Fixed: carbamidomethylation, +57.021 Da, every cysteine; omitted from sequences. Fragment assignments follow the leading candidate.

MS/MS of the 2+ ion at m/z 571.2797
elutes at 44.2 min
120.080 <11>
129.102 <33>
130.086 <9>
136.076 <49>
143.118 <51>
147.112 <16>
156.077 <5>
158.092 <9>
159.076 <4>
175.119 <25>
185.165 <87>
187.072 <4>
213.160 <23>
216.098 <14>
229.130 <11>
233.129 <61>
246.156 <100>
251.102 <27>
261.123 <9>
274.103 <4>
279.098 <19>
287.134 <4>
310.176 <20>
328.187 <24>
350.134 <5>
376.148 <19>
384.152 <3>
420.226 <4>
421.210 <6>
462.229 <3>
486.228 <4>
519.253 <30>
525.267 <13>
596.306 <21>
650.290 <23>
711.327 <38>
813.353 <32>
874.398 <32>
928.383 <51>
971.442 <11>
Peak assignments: 129.102 is y1-H2O, 130.086 is y1-NH3, 136.076 is Imm-Y, 143.118 is a2, 147.112 is y1, 274.103 is DAS internal, 287.134 is ASQ internal, 310.176 is y2, 350.134 is YDA internal, 376.148 is PYD internal, 420.226 is y3-H2O, 421.210 is y3-NH3, 486.228 is y8++, 525.267 is y4, 596.306 is y5, 711.327 is y6, 874.398 is y7, 971.442 is y8
Sequence: GLPYDASQYK
Conf.: 99%
Mods: none; Elemental formula: C52H76N12O17; Calculated monoisotopic mass: 1140.5451 Da; Mass error: -0.3 ppm; Matched intensity: 37%; Bonds covered: 7 of 9; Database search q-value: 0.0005; From protein: Amino acid carrier family protein (TDE_1259, Q73N96); Residues: 465-474; Protein's organism: Treponema denticola; Neutral mass: 1140.545 Da

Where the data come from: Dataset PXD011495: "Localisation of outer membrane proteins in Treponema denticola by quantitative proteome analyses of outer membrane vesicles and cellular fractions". The sample analysed here came from Treponema denticola ATCC 35405. Label-free proteomics of Treponema denticola outer membrane vesicles and cellular fractions to localise outer membrane proteins and lipoproteins. Whole cell samples are compared with other fractions across replicates. The sample: strain: ATCC 35405. The digestion used trypsin. Instrument | Q Exactive.